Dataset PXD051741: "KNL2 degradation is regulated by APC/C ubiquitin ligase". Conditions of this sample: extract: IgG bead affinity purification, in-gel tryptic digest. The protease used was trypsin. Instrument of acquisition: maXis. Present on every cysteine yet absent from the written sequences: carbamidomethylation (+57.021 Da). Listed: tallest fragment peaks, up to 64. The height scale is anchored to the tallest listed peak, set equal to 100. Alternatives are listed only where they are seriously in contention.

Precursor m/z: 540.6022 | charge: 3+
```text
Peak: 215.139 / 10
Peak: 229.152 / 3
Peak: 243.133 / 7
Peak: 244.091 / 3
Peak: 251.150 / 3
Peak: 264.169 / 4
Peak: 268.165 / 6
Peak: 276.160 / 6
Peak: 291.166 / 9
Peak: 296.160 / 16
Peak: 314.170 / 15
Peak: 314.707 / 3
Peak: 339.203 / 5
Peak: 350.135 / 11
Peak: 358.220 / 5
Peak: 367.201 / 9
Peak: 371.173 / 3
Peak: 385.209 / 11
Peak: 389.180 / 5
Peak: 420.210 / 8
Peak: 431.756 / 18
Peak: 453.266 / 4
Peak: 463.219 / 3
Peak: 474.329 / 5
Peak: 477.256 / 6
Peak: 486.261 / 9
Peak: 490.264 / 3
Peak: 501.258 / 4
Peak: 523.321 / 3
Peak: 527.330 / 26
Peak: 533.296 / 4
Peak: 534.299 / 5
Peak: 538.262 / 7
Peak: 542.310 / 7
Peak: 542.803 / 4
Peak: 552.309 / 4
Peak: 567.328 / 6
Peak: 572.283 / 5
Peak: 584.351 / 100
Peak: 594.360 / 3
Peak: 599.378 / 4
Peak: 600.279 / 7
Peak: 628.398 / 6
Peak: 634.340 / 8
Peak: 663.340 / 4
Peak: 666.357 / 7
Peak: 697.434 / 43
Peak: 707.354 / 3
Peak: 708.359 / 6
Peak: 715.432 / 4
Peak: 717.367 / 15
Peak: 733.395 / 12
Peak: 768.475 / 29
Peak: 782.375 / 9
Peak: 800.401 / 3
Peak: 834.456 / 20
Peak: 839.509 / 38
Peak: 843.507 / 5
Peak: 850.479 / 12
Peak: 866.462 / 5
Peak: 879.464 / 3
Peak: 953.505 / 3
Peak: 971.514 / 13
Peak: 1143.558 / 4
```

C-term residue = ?
The residue is lysine (K).

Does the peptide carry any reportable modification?
Modifications to report: none.

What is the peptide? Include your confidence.
* DAGEYLHTVTLESGK (prob. 99%)

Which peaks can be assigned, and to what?
834.456 y8; 717.367 y13++; 971.514 y9; 350.135 internal GEY; 486.261 y9++; 291.166 y3; 420.210 y4; 634.340 y6; 708.359 y13-H2O++; 477.256 y9-H2O++; 542.803 y10++; 533.296 y5; 244.091 b3; 463.219 internal GEYL; 953.505 y9-H2O
Likely also present: ELAAIGPALAR [z=2] - 243.133 b2; 314.170 b3; 385.209 b4; 527.330 y5; 584.351 y6; 697.434 y7; 768.475 y8; 839.509 y9